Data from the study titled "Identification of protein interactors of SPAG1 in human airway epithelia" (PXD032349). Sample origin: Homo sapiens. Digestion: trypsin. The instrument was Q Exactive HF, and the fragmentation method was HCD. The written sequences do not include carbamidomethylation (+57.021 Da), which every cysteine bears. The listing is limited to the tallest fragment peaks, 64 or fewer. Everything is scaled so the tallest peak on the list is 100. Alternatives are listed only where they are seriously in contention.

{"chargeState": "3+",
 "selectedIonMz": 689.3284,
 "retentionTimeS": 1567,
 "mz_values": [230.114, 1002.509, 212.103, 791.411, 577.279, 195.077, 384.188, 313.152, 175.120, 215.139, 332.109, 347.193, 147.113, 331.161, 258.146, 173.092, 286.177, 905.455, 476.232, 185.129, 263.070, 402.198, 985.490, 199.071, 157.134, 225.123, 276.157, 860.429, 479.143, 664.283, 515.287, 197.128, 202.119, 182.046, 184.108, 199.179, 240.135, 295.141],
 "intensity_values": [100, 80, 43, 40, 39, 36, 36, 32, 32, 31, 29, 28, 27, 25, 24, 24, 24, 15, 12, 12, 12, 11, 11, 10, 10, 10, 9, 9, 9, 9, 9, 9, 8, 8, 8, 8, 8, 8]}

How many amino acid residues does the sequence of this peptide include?
The peptide is 19 residues long.

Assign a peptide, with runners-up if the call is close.
TQTAIASEDM(+15.99)PNTLTEAEK
Estimated confidence: confident

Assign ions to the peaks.
147.113 (y1), 157.134 (int(AI-28)), 173.092 (int(TA)), 185.129 (int(AI)), 197.128 (int(TL-18)), 202.119 (a2), 212.103 (b2-18), 215.139 (int(TL)), 230.114 (b2), 258.146 (y2-18), 263.070 (int(DM(+15.99))), 276.157 (y2), 286.177 (int(TAI)), 313.152 (b3-18), 331.161 (b3), 332.109 (int(SED)), 347.193 (y3), 384.188 (b4-18), 402.198 (b4), 476.232 (y4), 479.143 (int(SEDM(+15.99))), 515.287 (b5), 577.279 (y5), 791.411 (y7), 905.455 (y8), 985.490 (y9-17), 1002.509 (y9)

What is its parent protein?
Spectrin beta chain, non-erythrocytic 1 (SPTBN1, Q01082), residues 1081 to 1099.